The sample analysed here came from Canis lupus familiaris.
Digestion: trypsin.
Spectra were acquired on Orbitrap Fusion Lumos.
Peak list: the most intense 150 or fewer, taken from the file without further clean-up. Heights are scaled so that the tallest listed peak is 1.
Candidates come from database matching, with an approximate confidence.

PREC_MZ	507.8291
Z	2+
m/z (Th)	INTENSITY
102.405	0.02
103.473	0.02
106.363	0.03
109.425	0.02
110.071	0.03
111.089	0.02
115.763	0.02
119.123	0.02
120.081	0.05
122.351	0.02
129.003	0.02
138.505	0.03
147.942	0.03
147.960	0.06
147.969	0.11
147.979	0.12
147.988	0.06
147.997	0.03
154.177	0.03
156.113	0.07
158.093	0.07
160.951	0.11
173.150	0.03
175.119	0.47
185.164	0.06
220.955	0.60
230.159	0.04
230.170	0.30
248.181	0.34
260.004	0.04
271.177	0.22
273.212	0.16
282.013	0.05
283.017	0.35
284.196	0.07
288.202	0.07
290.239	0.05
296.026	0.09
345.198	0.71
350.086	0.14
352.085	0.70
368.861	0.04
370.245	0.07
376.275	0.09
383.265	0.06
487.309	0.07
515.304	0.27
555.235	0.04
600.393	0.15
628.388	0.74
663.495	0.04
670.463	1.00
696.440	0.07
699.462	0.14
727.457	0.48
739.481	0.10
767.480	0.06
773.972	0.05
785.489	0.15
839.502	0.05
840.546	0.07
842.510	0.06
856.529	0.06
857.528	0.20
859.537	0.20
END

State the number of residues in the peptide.
7 residues in total.

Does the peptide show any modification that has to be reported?
Yes, the peptide is modified: a TMT 6/10/11-plex tag on the N-terminus.

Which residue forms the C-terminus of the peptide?
That is arginine (R).

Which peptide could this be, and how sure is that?
[TMT6plex]-DLGLVLR - 85%

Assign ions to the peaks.
y6 670.46 | b4 628.39 | b1 345.20 | b5 727.46 | y1 175.12 | intact tag 230.17 | b3 515.30 | y2-NH3 271.18 | a4 600.39 | a5 699.46 | b6 840.55 | int(LGL) 284.20 | y1-NH3 158.09 | y2 288.20 | y3-NH3 370.25 | a3 487.31 | int(LGLV) 383.27

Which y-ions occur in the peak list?
y1, y2 and y6.